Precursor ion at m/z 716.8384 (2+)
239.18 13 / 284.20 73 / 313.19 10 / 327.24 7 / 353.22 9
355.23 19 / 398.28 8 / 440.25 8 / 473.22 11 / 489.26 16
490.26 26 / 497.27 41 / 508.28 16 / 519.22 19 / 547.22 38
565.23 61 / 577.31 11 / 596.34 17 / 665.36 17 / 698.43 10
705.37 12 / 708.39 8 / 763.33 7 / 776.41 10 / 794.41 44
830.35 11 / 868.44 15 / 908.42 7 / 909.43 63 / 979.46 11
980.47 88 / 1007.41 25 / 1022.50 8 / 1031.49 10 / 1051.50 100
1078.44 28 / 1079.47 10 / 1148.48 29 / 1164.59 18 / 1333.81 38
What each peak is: y3 +MAK(+4.03) at 353.22; y4 +S at 440.25; y5 +G at 497.27; y6 +V at 596.34; y7 +S(+79.97) at 763.33; y9 +DE at 1007.41; y10 +A at 1078.44; b3 +GIL at 284.20; b4 +A at 355.23; y7-H3PO4 at 665.36; y8-H3PO4 at 794.41; y9-H3PO4 at 909.43; y10-H3PO4 at 980.47; y11-H3PO4 at 1051.50; y12-H3PO4 at 1164.59; a4 at 327.24
First choice: GILAADES(+79.97)VGSMAK(+4.03) (confident, 99%)
Molecular formula: C56H94[2H]4N15O24PS | Calculated monoisotopic mass: 1431.6619 Da | Mass error: +0.3 ppm | Explained intensity: 58% | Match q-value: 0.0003 | Source protein: Fructose-bisphosphate aldolase C (ALDOC, P09972) | Protein's organism: Homo sapiens | Precursor neutral mass: 1431.662 Da

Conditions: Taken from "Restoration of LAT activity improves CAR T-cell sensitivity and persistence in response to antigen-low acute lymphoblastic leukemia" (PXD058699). The sample derives from Homo sapiens. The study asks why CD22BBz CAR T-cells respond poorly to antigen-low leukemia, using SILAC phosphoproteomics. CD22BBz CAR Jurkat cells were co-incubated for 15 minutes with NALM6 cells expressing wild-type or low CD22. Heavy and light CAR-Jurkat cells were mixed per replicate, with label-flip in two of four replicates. The digestion used trypsin. What were the spectra measured on? Q Exactive HF-X. The software merged each recognised isotope cluster into one peak at charge 1.